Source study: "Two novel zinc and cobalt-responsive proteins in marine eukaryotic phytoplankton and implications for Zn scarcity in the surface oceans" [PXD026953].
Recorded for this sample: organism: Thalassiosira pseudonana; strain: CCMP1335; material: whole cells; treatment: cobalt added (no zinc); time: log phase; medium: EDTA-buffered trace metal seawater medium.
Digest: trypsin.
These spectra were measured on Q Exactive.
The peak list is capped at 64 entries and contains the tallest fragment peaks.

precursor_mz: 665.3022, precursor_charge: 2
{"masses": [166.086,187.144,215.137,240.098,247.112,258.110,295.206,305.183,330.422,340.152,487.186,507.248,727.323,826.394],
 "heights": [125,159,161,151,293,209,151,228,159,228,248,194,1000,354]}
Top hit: QEVM[Oxidation]VGYSDSAK
Match confidence: 90%
Other possibilities: none close
Modified residues: oxidation on M4; Formula: C55H88N14O22S; Precursor error: -1.5 ppm; Explained intensity: 79%; Backbone bonds with an ion: 5 of 11; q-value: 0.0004; Precursor neutral mass: 1328.590 Da; Residues the ladder does not order: Q1-E2, V3-M4, G6-Y7, S8-D9, S10-K12
Fragment assignments: 240.098 is b2-H2O | 247.112 is internal VM[Oxidation] | 258.110 is b2 | 305.183 is y3 | 340.152 is b3-NH3 | 487.186 is b4-NH3 | 507.248 is y5 | 727.323 is y7 | 826.394 is y8